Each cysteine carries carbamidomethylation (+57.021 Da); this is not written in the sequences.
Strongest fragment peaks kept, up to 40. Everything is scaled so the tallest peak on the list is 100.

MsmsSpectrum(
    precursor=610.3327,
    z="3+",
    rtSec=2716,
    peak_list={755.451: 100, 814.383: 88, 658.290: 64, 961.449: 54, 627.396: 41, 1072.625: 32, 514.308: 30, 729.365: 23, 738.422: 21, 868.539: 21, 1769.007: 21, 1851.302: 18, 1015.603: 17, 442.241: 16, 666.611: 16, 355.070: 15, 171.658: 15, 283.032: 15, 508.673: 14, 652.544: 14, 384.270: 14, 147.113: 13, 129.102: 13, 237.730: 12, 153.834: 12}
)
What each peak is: 147.113: y1 +K, 514.308: y4 +NRP, 627.396: y5 +L, 755.451: y6 +Q, 868.539: y7 +I, 1015.603: y8 +F, 1072.625: y9 +G, 658.290: b6, 814.383: b8 +VG, 961.449: b9 +F, 129.102: y1-H2O, 738.422: y6-NH3
Assignment: RGENSNVGFIQLNRPK, high, 99%
Error: +3.2 ppm
Backbone bonds with an ion: 8 of 15
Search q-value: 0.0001
Measured neutral mass: 1827.976 Da
Residues whose order the peaks leave open: R1-N6, N13-P15

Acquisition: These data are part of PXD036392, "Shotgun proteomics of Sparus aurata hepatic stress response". The specimen is from Sparus aurata. Enzyme: trypsin. Acquisition instrument: Q Exactive.